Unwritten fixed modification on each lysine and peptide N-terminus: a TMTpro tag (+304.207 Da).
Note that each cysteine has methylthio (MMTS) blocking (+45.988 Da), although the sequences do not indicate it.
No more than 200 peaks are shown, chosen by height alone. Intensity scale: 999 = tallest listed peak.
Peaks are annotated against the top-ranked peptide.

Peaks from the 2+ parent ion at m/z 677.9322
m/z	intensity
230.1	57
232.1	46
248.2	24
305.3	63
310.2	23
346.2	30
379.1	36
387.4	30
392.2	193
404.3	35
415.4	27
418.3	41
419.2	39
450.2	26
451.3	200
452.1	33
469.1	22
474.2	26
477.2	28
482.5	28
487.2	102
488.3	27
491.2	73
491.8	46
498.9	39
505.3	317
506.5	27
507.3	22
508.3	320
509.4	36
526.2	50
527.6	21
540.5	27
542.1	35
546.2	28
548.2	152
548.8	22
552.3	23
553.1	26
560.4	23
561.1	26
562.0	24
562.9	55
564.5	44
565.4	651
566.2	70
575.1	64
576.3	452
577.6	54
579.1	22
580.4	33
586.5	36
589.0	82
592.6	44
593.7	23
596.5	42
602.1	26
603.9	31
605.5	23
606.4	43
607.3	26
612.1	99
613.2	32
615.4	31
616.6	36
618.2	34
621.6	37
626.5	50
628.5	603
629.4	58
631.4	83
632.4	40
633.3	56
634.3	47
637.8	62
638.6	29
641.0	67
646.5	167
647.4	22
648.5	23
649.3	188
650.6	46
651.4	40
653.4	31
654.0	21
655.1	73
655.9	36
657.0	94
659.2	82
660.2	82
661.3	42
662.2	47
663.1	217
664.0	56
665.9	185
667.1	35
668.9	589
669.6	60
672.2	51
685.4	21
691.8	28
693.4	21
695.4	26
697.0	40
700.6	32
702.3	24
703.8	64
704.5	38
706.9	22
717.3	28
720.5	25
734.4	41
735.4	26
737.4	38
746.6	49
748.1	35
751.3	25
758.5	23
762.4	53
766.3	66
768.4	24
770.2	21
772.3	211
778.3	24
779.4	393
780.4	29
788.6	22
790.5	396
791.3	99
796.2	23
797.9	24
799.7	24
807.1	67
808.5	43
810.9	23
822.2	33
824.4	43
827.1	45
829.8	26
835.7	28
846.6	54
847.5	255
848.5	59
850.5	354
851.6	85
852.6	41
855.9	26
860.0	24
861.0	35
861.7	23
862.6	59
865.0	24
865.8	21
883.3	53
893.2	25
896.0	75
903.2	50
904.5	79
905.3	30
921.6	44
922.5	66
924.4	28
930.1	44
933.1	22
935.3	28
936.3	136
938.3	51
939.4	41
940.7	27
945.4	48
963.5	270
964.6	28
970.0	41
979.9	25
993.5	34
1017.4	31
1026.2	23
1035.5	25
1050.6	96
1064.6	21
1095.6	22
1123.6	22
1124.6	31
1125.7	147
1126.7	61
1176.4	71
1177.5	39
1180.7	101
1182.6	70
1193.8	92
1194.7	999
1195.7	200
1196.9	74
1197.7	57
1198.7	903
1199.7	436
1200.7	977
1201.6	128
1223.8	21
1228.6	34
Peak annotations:
451.3	y(1) +K
508.3	y(2) +G
565.4	y(3) +G
779.4	y(5) +TL
850.5	y(6) +A
963.5	y(7) +L
392.2	b(1) +S
505.3	b(2) +L
576.3	b(3) +A
790.5	b(5) +TL
847.5	b(6) +G
487.2	b(2)-18
548.2	y(3)-17 or a(3)
668.9	prec-18^2
452.1	y(1) M+1
488.3	b(2)-18 M+1
509.4	y(2) M+1
566.2	y(3) M+1
780.4	y(5) M+1
791.3	b(5) M+1
848.5	b(6) M+1
851.6	y(6) M+1
964.6	y(7) M+1
Match: SLATLGGK
Assignment confidence: firm, 98%
Alternatives: none
Explained intensity: 30%
Bonds covered: 6 of 7
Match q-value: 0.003
Protein match: BRCA2-interacting transcriptional repressor EMSY (EMSY, Q7Z589)
Position in protein: 546-553
Protein's organism: Homo sapiens
Observed mass: 1353.850 Da

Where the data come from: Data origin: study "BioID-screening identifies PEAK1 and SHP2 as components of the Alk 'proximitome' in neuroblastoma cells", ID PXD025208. Derived from Homo sapiens. Sample details: strain: neuroblastoma cell line expressing inducible ALK-BirA*; material: cells; extract: streptavidin pull-down of biotinylated proteins. The protease used was trypsin. Data were collected with CID fragmentation on Orbitrap Fusion Lumos. Fragment tolerance: 0.5 m/z.